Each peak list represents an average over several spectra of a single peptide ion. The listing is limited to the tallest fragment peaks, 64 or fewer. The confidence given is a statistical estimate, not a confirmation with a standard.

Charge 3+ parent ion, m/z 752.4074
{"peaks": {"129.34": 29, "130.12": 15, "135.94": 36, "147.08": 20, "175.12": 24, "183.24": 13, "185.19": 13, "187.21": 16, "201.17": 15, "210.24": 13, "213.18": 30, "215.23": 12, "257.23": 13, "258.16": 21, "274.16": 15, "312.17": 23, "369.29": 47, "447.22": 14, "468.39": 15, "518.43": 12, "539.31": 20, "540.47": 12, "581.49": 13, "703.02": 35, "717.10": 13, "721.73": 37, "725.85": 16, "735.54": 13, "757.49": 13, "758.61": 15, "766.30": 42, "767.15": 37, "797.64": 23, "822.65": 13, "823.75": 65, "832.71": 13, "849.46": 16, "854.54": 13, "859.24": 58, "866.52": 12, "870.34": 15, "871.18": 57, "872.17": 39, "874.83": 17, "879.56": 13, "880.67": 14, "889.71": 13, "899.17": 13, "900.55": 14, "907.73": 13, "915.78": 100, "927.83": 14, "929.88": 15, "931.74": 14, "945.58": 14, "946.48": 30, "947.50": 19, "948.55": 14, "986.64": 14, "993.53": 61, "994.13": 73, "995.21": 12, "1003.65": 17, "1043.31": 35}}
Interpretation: AVVGVLALQGSYNEHMAALRR
ID confidence: almost certain
Mods: none | Formula: C98H163N31O28S | Calculated monoisotopic mass: 2254.2005 Da | Share of listed intensity explained: 35% | Residues the ladder does not order: A1-V2, G4-V5, L8-Q9, G10-E14, H15-A17, A18-R20
Ions assigned:
135.94 → Y immonium
175.12 → y(1)
258.16 → y(4)++
539.31 → b(6)
703.02 → y(12)++
823.75 → y(14)++
854.54 → y(7)
859.24 → y(15)++
871.18 → b(17)++
915.78 → y(16)++
993.53 → y(18)++
1043.31 → y(19)++

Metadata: Source species: Zea mays. Ion dissociation was performed by HCD. Fragment tolerance: 0.5 m/z.